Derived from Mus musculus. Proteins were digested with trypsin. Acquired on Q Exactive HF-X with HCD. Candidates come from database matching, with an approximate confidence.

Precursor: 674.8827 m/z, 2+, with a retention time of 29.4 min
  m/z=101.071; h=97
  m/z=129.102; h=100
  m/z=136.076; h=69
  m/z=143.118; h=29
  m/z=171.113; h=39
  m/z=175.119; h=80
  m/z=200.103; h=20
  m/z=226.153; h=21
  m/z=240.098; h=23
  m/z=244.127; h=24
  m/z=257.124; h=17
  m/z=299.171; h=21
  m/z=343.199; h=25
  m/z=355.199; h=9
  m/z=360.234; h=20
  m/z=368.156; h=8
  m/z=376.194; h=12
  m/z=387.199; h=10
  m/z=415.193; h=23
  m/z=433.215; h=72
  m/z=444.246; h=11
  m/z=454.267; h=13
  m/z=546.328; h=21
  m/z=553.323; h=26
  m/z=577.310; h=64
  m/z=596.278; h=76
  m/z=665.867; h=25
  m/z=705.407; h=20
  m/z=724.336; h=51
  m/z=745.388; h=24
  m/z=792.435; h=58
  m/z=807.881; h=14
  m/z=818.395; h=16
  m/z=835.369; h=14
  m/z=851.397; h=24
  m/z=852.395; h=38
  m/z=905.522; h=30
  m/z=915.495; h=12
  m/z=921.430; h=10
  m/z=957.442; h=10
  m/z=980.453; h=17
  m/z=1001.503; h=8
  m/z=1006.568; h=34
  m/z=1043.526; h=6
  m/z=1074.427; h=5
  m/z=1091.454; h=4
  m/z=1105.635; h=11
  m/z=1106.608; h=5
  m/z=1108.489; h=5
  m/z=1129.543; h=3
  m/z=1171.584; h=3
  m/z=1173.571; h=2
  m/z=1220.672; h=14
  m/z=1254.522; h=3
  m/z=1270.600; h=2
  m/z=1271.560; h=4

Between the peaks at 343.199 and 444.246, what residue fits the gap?
Gap of 101.047 observed, consistent with residue mass 101.048 for threonine (T).

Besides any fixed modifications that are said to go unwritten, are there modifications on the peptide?
No, there is none to report.

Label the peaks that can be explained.
175.119 y1 +R
577.310 y5
705.407 y6 +K
792.435 y7 +S
905.522 y8 +L
1006.568 y9 +T
1105.635 y10 +V
553.323 y10^2+
1220.672 y11 +D
244.127 b2 +KD
343.199 b3 +V
444.246 b4 +T
376.194 y3-NH3

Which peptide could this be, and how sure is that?
KDVTLSKPSFAR
Match confidence: 99%
Other candidates: none

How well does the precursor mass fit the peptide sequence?
m/z (calc) = 674.8828; error = -0.1 ppm.

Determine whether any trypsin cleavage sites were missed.
Yes; the enzyme missed 1, after K1.